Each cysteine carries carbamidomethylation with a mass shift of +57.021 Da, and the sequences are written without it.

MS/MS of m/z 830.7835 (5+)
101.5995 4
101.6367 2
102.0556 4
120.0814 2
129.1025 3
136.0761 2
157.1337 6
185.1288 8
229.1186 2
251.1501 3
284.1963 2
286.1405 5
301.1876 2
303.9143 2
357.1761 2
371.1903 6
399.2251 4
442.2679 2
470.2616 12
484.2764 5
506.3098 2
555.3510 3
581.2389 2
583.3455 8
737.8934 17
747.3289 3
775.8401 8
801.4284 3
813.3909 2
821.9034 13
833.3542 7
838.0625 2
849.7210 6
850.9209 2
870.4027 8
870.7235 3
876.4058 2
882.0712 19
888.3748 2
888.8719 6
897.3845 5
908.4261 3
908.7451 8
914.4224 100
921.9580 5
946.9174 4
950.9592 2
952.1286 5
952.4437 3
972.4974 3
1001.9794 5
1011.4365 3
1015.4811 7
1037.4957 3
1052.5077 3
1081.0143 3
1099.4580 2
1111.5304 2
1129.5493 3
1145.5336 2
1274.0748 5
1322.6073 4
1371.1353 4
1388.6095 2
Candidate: HLVGVCYTEEEAKALAEEVEVQDGPNDDGEMFMRPGK
Chance of being right: 0.90
Chemical formula: C176H273N47O63S3 | Calculated mass: 4148.8765 Da | Precursor mass error: +1.1 ppm | Matched intensity: 18% | Backbone bonds with an ion: 14 of 36 | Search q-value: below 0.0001 | Protein match: Cytochrome c1, heme protein, mitochondrial (Cyc1, Q9D0M3) | Position in protein: 134-170 | Measured neutral mass: 4148.881 Da | Order not shown by the fragments: H1-L2, V3-V5, C6-A12, K13-L15, A16-E17, P25-D28, G29-R34, P35-K37
Assigned peaks:
102.0556,immonium E
120.0814,immonium F
129.1025,y1-18
136.0761,immonium Y
251.1501,b2
301.1876,y3
506.3098,b5
747.3289,y13(2+)
775.8401,y14(2+)
833.3542,y15(2+)
850.9209,b15(2+)
888.3748,y16-18(2+)
888.8719,y16-17(2+)
897.3845,y16(2+)
946.9174,y17(2+)
950.9592,b17(2+)
1011.4365,y18(2+)
1015.4811,b18(2+)
1052.5077,y9
1388.6095,b12

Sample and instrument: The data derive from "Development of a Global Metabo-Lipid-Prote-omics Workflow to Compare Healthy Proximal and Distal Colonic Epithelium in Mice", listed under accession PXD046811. Species sampled: Mus musculus. Conditions of this sample: genotype: wild type; health: healthy. The protein sample was treated with trypsin for digestion. MS2 spectra: HCD, acquired on Q Exactive HF-X.